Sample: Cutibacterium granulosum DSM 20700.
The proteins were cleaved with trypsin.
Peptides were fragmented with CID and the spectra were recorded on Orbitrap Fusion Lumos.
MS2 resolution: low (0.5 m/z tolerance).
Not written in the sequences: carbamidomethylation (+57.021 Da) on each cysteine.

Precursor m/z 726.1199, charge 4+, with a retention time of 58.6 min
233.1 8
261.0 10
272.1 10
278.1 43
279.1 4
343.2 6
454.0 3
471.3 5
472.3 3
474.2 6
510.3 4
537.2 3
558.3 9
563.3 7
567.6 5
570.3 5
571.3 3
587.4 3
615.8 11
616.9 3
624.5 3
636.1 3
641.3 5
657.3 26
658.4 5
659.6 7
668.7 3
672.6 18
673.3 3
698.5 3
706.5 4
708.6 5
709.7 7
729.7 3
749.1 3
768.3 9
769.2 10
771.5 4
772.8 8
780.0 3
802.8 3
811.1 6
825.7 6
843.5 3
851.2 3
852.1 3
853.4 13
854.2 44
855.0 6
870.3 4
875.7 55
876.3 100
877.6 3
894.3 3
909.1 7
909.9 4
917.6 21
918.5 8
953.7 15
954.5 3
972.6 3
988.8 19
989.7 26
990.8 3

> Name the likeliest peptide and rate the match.
YNPVLAEDGKNPFLLDSPRPDTTWR, probability 0.99

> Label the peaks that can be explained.
261.0 -> b_2-NH3 | 278.1 -> b_2 | 474.2 -> b_4 | 558.3 -> y_9++ | 563.3 -> y_4 | 570.3 -> b_5-NH3 | 587.4 -> b_5 | 615.8 -> y_10++ | 672.6 -> y_11++ | 780.0 -> b_14++ | 875.7 -> y_23+++

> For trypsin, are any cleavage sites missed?
1 found, after K10.

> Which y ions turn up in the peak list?
y4, y9, y10, y11 and y23.

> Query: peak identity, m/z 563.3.
What appears at m/z 563.3 is y_4, namely the last 4 residues (TTWR), charge 1+.

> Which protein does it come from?
Pyruvate-flavodoxin oxidoreductase (L860_08700, A0A9X5R0A4), residues 1110 to 1134 (not unique: other genes encoding it, 1).